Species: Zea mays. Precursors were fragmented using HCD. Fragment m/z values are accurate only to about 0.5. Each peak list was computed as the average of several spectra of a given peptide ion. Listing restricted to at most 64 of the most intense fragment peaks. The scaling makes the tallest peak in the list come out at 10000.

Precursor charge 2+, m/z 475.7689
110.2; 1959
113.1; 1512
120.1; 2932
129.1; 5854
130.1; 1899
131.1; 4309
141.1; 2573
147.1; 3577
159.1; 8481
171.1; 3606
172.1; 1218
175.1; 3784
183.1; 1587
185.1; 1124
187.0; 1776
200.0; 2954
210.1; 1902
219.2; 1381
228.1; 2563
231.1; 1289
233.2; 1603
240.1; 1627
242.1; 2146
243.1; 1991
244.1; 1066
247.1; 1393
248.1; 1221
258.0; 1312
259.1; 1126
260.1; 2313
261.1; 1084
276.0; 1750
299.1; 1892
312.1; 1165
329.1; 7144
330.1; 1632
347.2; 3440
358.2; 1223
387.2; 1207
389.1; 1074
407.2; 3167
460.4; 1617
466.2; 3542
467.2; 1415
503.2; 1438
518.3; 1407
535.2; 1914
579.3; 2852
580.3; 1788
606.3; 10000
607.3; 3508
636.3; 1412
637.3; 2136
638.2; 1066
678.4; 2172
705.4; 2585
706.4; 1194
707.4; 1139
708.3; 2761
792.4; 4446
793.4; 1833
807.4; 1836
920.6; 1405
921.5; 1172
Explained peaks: 147.1 (y1 +K); 260.1 (y2 +L); 407.2 (y3 +F); 535.2 (y4 +Q); 606.3 (y5 +A); 705.4 (y6 +V); 792.4 (y7 +S); 159.1 (b2 +AS); 129.1 (y1-H2O); 141.1 (b2-H2O); 228.1 (b3-H2O); 131.1 (a2); 120.1 (imm(F)); 607.3 (y5 isotope); 706.4 (y6 isotope); 793.4 (y7 isotope)
Candidate peptides: {"ASSVAQFLK": "99%"}
Modifications: none
Elemental formula: C43H71N11O13
Calculated mass: 949.5233 Da
Bond coverage: 7 of 8
Order taken from the database: A1-S2